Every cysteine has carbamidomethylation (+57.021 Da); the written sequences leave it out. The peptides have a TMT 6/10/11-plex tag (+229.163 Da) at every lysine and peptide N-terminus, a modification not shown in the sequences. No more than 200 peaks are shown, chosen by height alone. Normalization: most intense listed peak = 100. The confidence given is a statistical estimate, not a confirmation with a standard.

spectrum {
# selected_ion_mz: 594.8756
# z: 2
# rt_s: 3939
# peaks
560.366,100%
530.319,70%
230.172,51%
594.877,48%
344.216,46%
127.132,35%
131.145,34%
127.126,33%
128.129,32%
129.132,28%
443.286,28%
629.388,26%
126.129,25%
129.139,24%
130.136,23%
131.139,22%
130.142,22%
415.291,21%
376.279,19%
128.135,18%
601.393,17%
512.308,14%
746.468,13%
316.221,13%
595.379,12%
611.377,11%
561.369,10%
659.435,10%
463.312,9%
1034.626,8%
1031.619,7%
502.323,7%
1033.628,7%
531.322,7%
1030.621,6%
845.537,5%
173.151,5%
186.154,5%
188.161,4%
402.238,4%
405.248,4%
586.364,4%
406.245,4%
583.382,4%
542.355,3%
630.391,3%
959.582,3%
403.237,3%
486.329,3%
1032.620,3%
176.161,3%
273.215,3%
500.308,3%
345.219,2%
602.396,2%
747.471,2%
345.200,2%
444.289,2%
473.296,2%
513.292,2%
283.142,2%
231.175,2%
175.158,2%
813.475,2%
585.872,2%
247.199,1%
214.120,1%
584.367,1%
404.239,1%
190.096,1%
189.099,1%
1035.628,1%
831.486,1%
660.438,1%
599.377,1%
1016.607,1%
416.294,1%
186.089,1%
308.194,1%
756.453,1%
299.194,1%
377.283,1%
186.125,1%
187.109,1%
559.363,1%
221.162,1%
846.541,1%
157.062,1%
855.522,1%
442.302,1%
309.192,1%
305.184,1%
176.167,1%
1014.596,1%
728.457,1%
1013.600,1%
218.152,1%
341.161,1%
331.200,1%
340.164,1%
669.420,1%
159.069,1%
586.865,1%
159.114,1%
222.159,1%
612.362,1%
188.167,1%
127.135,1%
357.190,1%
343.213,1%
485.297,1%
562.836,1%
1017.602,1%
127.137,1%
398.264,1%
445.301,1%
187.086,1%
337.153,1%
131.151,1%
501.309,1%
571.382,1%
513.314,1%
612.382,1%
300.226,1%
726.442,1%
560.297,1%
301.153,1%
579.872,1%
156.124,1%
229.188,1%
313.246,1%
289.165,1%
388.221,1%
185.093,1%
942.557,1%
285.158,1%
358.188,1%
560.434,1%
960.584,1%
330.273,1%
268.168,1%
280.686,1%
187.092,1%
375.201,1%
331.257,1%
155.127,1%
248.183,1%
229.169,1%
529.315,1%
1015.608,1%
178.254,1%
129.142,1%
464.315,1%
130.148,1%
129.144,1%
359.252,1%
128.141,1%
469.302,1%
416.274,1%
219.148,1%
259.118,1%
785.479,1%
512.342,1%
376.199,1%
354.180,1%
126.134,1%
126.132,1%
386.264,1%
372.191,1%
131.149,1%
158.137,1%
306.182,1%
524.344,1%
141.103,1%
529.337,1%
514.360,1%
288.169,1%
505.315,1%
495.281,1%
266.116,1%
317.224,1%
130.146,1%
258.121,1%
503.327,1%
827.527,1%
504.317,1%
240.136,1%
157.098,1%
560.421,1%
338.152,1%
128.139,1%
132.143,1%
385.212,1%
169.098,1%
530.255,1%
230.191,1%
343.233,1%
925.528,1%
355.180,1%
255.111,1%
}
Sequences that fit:
#1 NVSVPSK | near certain, 99%
Theoretical neutral mass: 1187.7280 Da; Mass error: +7.3 ppm; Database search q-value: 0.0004; From protein: ABC transporter related (Dhaf_2258, B8FSS8); Residues: 262-268; Organism: Desulfitobacterium hafniense; Precursor neutral mass: 1187.737 Da; Order not shown by the fragments: none
Peak assignments: 126.13 (reporter ion), 126.13 (reporter ion), 126.13 (reporter ion), 127.13 (reporter ion), 127.13 (reporter ion), 127.14 (reporter ion), 127.14 (reporter ion), 128.13 (reporter ion), 128.14 (reporter ion), 128.14 (reporter ion), 128.14 (reporter ion), 129.13 (reporter ion), 129.14 (reporter ion), 129.14 (reporter ion), 129.14 (reporter ion), 130.14 (reporter ion), 130.14 (reporter ion), 130.15 (reporter ion), 130.15 (reporter ion), 131.14 (reporter ion), 131.15 (reporter ion), 131.15 (reporter ion), 131.15 (reporter ion), 157.10 (int PS-CO), 159.11 (int VS-CO), 169.10 (int VS-H2O), 185.09 (int PS), 187.11 (int VS), 230.17 (tag ion), 231.18 (tag ion M+1), 316.22 (a1+), 317.22 (a1+ M+1), 344.22 (b1+), 345.22 (b1+ M+1), 359.25 (y1-NH3+), 376.28 (y1+), 377.28 (y1+ M+1), 415.29 (a2+), 416.29 (a2+ M+1), 443.29 (b2+), 444.29 (b2+ M+1), 445.30 (y2-H2O+), 463.31 (y2+), 464.32 (y2+ M+1), 502.32 (a3+), 503.33 (a3+ M+1), 512.31 (b3-H2O+), 513.29 (b3-NH3+), 513.31 (b3-H2O+ M+1), 530.32 (b3+), 531.32 (b3+ M+1), 542.36 (y3-H2O+), 560.37 (y3+), 561.37 (y3+ M+1), 585.87 (precursor-H2O++), 586.36 (precursor-NH3++), 586.87 (precursor-NH3++ M+1), 594.88 (precursor++), 595.38 (precursor++ M+1), 601.39 (a4+), 602.40 (a4+ M+1), 611.38 (b4-H2O+), 612.36 (b4-NH3+), 612.38 (b4-H2O+ M+1), 629.39 (b4+), 630.39 (b4+ M+1), 659.44 (y4+), 660.44 (y4+ M+1), 726.44 (b5+), 728.46 (y5-H2O+), 746.47 (y5+), 747.47 (y5+ M+1), 785.48 (a6+), 813.48 (b6+), 827.53 (y6-H2O+), 845.54 (y6+), 846.54 (y6+ M+1)

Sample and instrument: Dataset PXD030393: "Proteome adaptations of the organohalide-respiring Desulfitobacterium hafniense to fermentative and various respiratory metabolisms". Species sampled: Desulfitobacterium hafniense DCB-2. The sample: strain: DCB-2; material: cells; extract: OFF-Gel peptide fraction; fraction: 12. The peptides come from proteins digested with trypsin. The mass spectrometer used was Orbitrap Fusion Lumos, with HCD as the fragmentation method.